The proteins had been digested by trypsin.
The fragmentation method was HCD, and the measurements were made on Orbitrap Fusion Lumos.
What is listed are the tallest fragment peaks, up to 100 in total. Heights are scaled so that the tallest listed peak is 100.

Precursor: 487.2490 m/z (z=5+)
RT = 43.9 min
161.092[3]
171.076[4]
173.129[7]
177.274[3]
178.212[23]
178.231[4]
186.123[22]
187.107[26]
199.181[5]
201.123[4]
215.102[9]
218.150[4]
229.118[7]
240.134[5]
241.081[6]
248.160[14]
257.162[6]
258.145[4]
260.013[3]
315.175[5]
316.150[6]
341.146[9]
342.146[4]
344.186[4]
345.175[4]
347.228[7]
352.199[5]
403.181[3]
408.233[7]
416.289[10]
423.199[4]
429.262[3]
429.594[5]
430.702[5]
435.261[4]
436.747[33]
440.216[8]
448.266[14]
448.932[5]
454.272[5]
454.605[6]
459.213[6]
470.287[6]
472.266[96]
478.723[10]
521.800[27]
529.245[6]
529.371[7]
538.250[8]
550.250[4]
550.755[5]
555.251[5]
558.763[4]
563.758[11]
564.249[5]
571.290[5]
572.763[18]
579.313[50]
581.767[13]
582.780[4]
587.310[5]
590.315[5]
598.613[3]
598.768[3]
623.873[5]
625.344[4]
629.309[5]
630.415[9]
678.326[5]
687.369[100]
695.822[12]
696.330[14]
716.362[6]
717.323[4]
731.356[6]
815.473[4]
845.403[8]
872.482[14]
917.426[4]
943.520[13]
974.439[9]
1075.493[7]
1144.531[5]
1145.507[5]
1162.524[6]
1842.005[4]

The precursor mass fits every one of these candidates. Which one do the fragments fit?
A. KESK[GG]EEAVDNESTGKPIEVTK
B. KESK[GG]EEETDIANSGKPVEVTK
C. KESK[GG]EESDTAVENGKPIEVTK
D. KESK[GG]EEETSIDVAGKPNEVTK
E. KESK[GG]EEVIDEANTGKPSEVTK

Selected: D, KESK[GG]EEETSIDVAGKPNEVTK.

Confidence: almost certain, 98%
Peak labels:
y6	687.37
y9++	472.27
y11++	579.31
y8++	436.75
y10++	521.80
int DV-CO	187.11
int GK	186.12
b9-H2O++	572.76
y8	872.48
b11++ isotope	696.33
y2	248.16
b9++	581.77
y9	943.52
b11++	695.82
b7-H2O++	478.72
int DV	215.10
int PNE	341.15
b7	974.44
int PNEV	440.22
b6	845.40
b8++	538.25
int SI-CO	173.13
int ID	229.12
y3	347.23
b8	1075.49
y7++	408.23
b8-H2O++	529.25
int AGK	257.16
int SID	316.15
b9	1162.52
b5	716.36
y9+++	315.18
b9-NH3	1145.51
b2-H2O	240.13
b4	587.31
y5	590.32
b10-H2O++	629.31
b9-H2O	1144.53
y7	815.47
int SI	201.12
b6++	423.20
b3	345.18
b2	258.15
y6++	344.19